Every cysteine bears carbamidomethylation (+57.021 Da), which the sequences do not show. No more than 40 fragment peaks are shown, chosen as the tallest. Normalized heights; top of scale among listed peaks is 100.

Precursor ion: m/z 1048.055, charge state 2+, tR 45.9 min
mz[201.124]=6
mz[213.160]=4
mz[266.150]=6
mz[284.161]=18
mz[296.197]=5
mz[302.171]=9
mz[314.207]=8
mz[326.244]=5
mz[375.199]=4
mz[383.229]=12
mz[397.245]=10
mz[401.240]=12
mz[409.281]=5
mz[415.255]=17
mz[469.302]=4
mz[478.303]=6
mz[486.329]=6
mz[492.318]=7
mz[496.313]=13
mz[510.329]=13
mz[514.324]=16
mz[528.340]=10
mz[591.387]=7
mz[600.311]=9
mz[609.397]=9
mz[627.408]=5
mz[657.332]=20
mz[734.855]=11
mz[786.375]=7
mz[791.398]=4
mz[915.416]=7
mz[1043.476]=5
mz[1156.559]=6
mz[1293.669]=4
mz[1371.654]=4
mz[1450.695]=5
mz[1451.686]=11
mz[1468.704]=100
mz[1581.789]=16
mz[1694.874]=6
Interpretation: VTTVLLPSQLQEEGPGANNK
Conf.: almost certain, 99%
Next best: nothing close
Mods: none; Calculated mass: 2094.0957 Da; Share of listed intensity explained: 83%; Backbone bonds with an ion: 13 of 19; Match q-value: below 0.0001; Source protein: Lipopolysaccharide export system protein LptA (lptA, A0A6L9JQP2); Organism: Photorhabdus laumondii; Stretches of unproven order: V1-T2, S8-Q9, P15-A17, N18-K20
What each peak is: b2 = 201.12; internal VL = 213.16; b3-H2O = 284.16; internal TVL-H2O = 296.20; b3 = 302.17; internal TVL = 314.21; internal VLL = 326.24; y3 = 375.20; b4-H2O = 383.23; b4 = 401.24; internal TTVL = 415.26; a5 = 486.33; b5-H2O = 496.31; b5 = 514.32; y6 = 600.31; b6-H2O = 609.40; b6 = 627.41; y7 = 657.33; y14++ = 734.86; y8 = 786.38; y15++ = 791.40; y9 = 915.42; y10 = 1043.48; y11 = 1156.56; y13 = 1371.65; y14-H2O = 1450.70; y14-NH3 = 1451.69; y14 = 1468.70; y15 = 1581.79; y16 = 1694.87

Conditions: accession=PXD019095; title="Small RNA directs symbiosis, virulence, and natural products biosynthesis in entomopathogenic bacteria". Sampled organism(s): Photorhabdus laumondii. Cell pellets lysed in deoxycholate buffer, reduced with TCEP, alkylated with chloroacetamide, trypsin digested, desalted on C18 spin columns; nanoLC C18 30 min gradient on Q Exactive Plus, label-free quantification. The digestion used trypsin.